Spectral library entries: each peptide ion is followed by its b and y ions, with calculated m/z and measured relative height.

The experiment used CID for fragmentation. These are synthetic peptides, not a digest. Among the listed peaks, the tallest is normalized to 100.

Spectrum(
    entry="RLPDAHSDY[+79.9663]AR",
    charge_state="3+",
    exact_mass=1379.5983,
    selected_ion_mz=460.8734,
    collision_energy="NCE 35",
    mzs=[175.119, 270.192, 346.126, 414.655, 446.717, 450.174, 482.272, 489.186, 553.309, 556.214, 568.232, 604.213, 612.756, 690.368, 691.245],
    intensities=[1, 1, 15, 11, 3, 100, 95, 5, 19, 2, 3, 18, 5, 2, 46],
    assignment=["y1", "b2", "y5^2", "y6^2", "b8^2", "y7^2", "b4", "y3", "b5", "y9^2", "b9^2", "y4", "y10^2", "b6", "y5"]
)

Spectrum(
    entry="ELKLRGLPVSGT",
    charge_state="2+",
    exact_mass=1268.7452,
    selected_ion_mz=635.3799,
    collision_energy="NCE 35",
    mzs=[460.240, 503.824, 514.317, 547.340, 570.859, 575.851, 786.447, 810.520, 899.531, 1006.641],
    intensities=[92, 12, 24, 16, 44, 40, 12, 100, 16, 16],
    assignment=["y5", "b9^2", "y10^2", "b10^2", "y11^2", "b11^2", "y8", "b7", "y9", "b9"]
)

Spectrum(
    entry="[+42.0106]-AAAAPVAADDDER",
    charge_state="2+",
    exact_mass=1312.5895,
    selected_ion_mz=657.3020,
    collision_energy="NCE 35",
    mzs=[185.092, 256.129, 304.162, 327.166, 419.188, 424.219, 494.223, 523.287, 529.741, 534.215, 565.260, 594.325, 600.778, 649.242, 665.362, 720.279, 780.389, 791.317, 890.385, 895.416, 987.438, 1010.443, 1058.475, 1139.485],
    intensities=[1, 26, 3, 36, 3, 3, 22, 7, 14, 5, 6, 19, 10, 29, 7, 20, 4, 15, 2, 15, 100, 5, 7, 12],
    assignment=["b2", "b3", "y2", "b4", "y3", "b5", "y9^2", "b6", "y10^2", "y4", "y11^2", "b7", "y12^2", "y5", "b8", "y6", "b9", "y7", "y8", "b10", "y9", "b11", "y10", "b12"]
)